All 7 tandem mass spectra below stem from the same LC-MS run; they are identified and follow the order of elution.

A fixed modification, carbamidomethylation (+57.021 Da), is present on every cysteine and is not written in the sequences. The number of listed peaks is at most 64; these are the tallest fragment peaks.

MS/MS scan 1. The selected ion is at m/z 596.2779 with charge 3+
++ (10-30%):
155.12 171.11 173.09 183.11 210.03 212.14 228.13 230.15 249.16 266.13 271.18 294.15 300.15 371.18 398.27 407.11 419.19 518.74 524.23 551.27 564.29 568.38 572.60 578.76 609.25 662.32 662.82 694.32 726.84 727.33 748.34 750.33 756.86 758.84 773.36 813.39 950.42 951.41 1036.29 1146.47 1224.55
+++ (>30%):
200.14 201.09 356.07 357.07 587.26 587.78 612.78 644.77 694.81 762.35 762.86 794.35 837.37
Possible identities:
* AKAEVAAGDHPTDTEM(ox)K - 0.99
Monoisotopic mass: 1785.8203 Da | Error: -4.7 ppm | Share of listed intensity explained: 51% | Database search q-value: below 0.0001
Interpreted peaks: 294.15 y2 | 524.23 y4 | 837.37 y7 | 419.19 y7^2+ | 1146.47 y10 | 609.25 y11^2+ | 644.77 y12^2+ | 694.32 y13^2+ | 758.84 y14^2+ | 794.35 y15^2+ | 572.60 y16^3+ | 200.14 b2 | 271.18 b3 | 813.39 b9 | 230.15 y2-CH4SO | 773.36 y7-CH4SO | 1224.55 y12-CH4SO | 612.78 y12-CH4SO^2+ | 750.33 y14-NH3^2+ | 762.35 y15-CH4SO^2+ | 183.11 b2-NH3 | 300.15 int AEV | 762.86 y15-CH4SO^2+ isotope

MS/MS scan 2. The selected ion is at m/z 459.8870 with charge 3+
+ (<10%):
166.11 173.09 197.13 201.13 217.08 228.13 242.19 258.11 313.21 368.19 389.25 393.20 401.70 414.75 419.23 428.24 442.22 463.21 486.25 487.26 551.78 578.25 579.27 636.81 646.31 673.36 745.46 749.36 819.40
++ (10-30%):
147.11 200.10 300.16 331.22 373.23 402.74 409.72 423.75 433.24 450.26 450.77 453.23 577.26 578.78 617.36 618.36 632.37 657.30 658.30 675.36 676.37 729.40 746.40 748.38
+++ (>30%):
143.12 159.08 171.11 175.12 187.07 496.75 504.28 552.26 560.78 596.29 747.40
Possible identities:
* DAAQSSPAFGDRR - 0.99
Monoisotopic mass: 1376.6433 Da | Error: -3.0 ppm | Share of listed intensity explained: 38% | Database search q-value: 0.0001 | Protein match: Delta-aminolevulinic acid dehydratase (Alad, G3HHZ9)
Interpreted peaks: 175.12 y1 | 331.22 y2 | 166.11 y2^2+ | 409.72 y7^2+ | 453.23 y8^2+ | 496.75 y9^2+ | 560.78 y10^2+ | 596.29 y11^2+ | 187.07 b2 | 258.11 b3 | 551.78 y10-H2O^2+ | 552.26 y10-NH3^2+ | 159.08 a2

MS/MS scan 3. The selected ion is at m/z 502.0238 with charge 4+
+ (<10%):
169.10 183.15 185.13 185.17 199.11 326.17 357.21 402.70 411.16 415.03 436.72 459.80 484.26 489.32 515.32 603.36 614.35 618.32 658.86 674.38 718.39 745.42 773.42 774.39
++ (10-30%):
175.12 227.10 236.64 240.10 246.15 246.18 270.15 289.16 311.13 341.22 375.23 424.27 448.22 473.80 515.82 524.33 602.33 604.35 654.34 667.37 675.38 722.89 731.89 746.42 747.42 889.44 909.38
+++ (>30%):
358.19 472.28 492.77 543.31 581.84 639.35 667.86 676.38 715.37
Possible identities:
* RPLRPQVVTDDGQAPEVK - 0.99
Monoisotopic mass: 2004.0752 Da | Error: -4.6 ppm | Share of listed intensity explained: 47% | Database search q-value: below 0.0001 | Protein match: Adipocyte plasma membrane-associated protein (Apmap, G3H6Z8)
Interpreted peaks: 246.18 y2 | 472.28 y4 | 236.64 y4^2+ | 543.31 y5 | 175.12 b4^3+ | 424.27 b7^2+ | 473.80 b8^2+ | 524.33 b9^2+ | 581.84 b10^2+ | 639.35 b11^2+ | 667.86 b12^2+ | 731.89 b13^2+ | 357.21 y3-H2O | 654.34 y6-NH3 | 515.32 b9-H2O^2+ | 658.86 b12-H2O^2+ | 722.89 b13-H2O^2+ | 169.10 int AP | 199.11 int PE-CO | 227.10 int PE | 326.17 int PEV | 515.82 b9-H2O^2+ isotope

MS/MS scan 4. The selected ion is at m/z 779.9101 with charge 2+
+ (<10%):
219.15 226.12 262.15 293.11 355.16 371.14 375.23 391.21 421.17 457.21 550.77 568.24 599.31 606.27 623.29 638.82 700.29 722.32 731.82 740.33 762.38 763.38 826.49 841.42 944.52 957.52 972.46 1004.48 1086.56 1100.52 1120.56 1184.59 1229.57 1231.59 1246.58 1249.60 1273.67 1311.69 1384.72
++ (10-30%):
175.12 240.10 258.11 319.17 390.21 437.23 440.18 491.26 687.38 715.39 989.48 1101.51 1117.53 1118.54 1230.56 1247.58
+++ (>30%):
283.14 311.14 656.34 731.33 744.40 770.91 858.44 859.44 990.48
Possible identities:
* ERESLQQLAEVTR - 0.90
Monoisotopic mass: 1557.8111 Da | Error: -3.5 ppm | Share of listed intensity explained: 11% | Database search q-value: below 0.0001
Interpreted peaks: 175.12 y1 | 375.23 y3 | 944.52 y8 | 1273.67 y11 | 715.39 y12^2+ | 1184.59 b10 | 1384.72 b12 | 770.91 p-H2O^2+
Likely interfering peptide: FYEQMNGPVTAGSR (2+), giving 262.15 y2 | 311.14 b2 | 319.17 y3 | 390.21 y4 | 440.18 b3 | 491.26 y5 | 568.24 b4 | 687.38 y7 | 744.40 y8 | 858.44 y9 | 989.48 y10 | 1246.58 y12

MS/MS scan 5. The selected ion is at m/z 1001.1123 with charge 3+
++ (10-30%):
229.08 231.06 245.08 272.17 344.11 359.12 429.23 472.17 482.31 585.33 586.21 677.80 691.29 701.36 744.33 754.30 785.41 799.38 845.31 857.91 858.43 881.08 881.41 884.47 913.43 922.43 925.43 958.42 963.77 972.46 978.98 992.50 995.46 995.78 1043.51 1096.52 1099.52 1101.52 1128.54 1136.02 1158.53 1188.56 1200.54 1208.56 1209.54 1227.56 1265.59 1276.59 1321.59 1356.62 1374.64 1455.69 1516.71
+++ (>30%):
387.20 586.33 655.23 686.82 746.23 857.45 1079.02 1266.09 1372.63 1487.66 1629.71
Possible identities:
* (ac)-ADDQNCVAELEKVDPSSEDGVDAKPDR - 0.99
Monoisotopic mass: 3000.3255 Da | Error: -3.5 ppm | Share of listed intensity explained: 62% | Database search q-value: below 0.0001
Interpreted peaks: 387.20 y3 | 586.33 y5 | 701.36 y6 | 857.45 y8 | 429.23 y8^2+ | 1101.52 y10 | 1188.56 y11 | 1372.63 y13 | 686.82 y13^2+ | 1487.66 y14 | 744.33 y14^2+ | 857.91 y16^2+ | 922.43 y17^2+ | 978.98 y18^2+ | 1043.51 y19^2+ | 1079.02 y20^2+ | 1128.54 y21^2+ | 1208.56 y22^2+ | 1265.59 y23^2+ | 229.08 b2 | 344.11 b3 | 472.17 b4 | 586.21 b5 | 746.23 b6 | 845.31 b7 | 1629.71 b14 | 913.43 y17-H2O^2+ | 231.06 int DD | 245.08 int ED | 359.12 int DDQ | 1266.09 y23^2+ isotope
Likely interfering peptide: AADCEVEQWNSDDPIPR (2+), giving 272.17 y2 | 482.31 y4 | 1099.52 y9 | 1356.62 y11 | 1455.69 y12

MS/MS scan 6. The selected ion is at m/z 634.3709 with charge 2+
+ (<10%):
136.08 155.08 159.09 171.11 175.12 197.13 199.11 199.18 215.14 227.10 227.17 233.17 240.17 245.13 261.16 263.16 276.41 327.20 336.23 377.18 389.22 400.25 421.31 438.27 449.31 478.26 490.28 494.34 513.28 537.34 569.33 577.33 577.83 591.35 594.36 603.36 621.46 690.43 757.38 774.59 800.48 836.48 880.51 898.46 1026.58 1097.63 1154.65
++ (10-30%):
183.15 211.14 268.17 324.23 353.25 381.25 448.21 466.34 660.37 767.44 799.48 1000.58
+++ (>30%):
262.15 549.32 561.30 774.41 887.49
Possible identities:
* LGPLLNVLADSR - 0.99
Monoisotopic mass: 1266.7296 Da | Error: -1.8 ppm | Share of listed intensity explained: 79% | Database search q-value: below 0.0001
Interpreted peaks: 175.12 y1 | 262.15 y2 | 377.18 y3 | 448.21 y4 | 561.30 y5 | 660.37 y6 | 774.41 y7 | 887.49 y8 | 1000.58 y9 | 1097.63 y10 | 549.32 y10^2+ | 1154.65 y11 | 577.83 y11^2+ | 171.11 b2 | 268.17 b3 | 381.25 b4 | 494.34 b5 | 757.38 y7-NH3 | 591.35 b6-NH3 | 240.17 a3 | 353.25 a4 | 466.34 a5 | 155.08 int GP | 183.15 int PL-CO | 199.18 int LL-CO | 211.14 int PL | 227.17 int LL | 324.23 int PLL | 327.20 int LNV | 438.27 int PLLN | 537.34 int PLLNV

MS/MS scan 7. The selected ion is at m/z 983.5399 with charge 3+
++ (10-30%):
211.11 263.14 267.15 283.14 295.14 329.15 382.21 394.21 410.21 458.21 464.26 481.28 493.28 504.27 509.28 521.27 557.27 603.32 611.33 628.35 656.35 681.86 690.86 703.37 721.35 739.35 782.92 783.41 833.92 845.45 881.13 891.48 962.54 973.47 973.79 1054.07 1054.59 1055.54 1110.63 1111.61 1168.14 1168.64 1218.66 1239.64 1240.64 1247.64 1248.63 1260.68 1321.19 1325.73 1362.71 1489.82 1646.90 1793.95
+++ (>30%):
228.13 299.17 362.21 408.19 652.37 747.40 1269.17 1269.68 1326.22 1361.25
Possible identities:
* VQALTTDISLIFSALKDSTVVEIVEEK - 0.90
Monoisotopic mass: 2947.6005 Da | Error: -0.9 ppm | Share of listed intensity explained: 40% | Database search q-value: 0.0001
Interpreted peaks: 504.27 y4 | 845.45 y7 | 1247.64 y11 | 1646.90 y15 | 1793.95 y16 | 1054.07 y19^2+ | 1110.63 y20^2+ | 1168.14 y21^2+ | 1218.66 y22^2+ | 1269.17 y23^2+ | 1325.73 y24^2+ | 1361.25 y25^2+ | 228.13 b2 | 299.17 b3 | 464.26 y8-NH3^2+ | 1260.68 y23-NH3^2+ | 211.11 b2-NH3 | 1168.64 y21^2+ isotope | 1269.68 y23^2+ isotope

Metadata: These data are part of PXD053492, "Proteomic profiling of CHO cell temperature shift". In terms of species, the sample is from Cricetulus griseus. The sample: strain: CHO-K1 (monoclonal antibody producing); material: cells; medium: SFM-II; treatment: 37 °C (no shift). The digestion used trypsin. Instrument: Orbitrap Eclipse, HCD.